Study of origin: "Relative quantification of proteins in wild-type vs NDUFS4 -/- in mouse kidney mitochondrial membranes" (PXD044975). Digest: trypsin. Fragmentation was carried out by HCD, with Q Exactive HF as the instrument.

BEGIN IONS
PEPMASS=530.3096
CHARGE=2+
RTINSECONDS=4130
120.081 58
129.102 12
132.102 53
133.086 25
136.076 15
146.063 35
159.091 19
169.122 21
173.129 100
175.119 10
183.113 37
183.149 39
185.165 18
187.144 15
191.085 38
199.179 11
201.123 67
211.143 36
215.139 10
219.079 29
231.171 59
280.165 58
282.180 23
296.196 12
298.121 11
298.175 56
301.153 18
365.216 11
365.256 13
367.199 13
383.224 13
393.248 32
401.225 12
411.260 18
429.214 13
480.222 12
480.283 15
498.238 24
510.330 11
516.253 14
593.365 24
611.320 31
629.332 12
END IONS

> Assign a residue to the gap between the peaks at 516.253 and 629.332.
They sit 113.079 apart, and that matches leucine or isoleucine (L/I) (residue mass 113.084).

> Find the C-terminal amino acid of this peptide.
Leucine or isoleucine [L/I].

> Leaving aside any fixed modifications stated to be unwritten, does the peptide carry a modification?
None.

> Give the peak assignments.
132.10 → y_1+
231.17 → y_2+
219.08 → b_2+
429.21 → b_4+
516.25 → b_5+
629.33 → b_6+
298.12 → b_3-H2O+
498.24 → b_5-H2O+
611.32 → b_6-H2O+
191.09 → a_2+
280.17 → int SPL-H2O
298.18 → int SPL
411.26 → int PLSI
510.33 → int PLSIV

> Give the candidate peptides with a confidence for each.
MSPLSIVTVL
Confidence: almost certain, 99%

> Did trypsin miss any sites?
The peptide contains none.

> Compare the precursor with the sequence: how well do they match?
Taking 530.3096 as the calculated m/z, the error equals +0.1 ppm.

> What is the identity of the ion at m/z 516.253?
m/z 516.253 = b_5+; the first 5 residues (MSPLS), charge 1+.

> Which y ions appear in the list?
y1 and y2.